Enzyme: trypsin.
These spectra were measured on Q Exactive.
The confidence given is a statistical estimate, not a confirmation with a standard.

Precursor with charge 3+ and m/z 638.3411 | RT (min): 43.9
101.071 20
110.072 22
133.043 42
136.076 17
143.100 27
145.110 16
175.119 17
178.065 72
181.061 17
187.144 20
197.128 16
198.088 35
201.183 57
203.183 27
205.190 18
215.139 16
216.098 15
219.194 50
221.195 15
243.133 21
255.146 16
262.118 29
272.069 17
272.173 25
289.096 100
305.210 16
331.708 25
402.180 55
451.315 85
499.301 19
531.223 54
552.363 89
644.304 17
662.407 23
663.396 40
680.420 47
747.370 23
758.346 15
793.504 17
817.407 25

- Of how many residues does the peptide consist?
  13 residues long.

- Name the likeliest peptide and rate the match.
  1. C[+57.0215]QLEINFNTLQTK[+304.2054] | 99%

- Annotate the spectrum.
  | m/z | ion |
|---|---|
| 451.315 | y1 |
| 552.363 | y2 |
| 680.420 | y3 |
| 793.504 | y4 |
| 289.096 | b2 |
| 402.180 | b3 |
| 531.223 | b4 |
| 644.304 | b5 |
| 758.346 | b6 |
| 662.407 | y3-18 |
| 663.396 | y3-17 |
| 331.708 | y3-18^2 |
| 272.069 | b2-17 |
| 133.043 | a1 |
| 187.144 | TL-28 internal |
| 197.128 | TL-18 internal |
| 198.088 | NT-18 internal |
| 215.139 | TL internal |
| 216.098 | NT internal |
| 243.133 | LE internal |
| 262.118 | NF internal |
| 101.071 | Q immonium |
| 305.210 | tag ion |

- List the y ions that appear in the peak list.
  y1, y2, y3 and y4.

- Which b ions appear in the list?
  b2, b3, b4, b5 and b6.

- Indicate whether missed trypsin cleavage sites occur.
  None.

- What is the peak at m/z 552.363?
  The peak at m/z 552.363 is assigned to y2, which represents the last 2 residues (TK), charge 1+.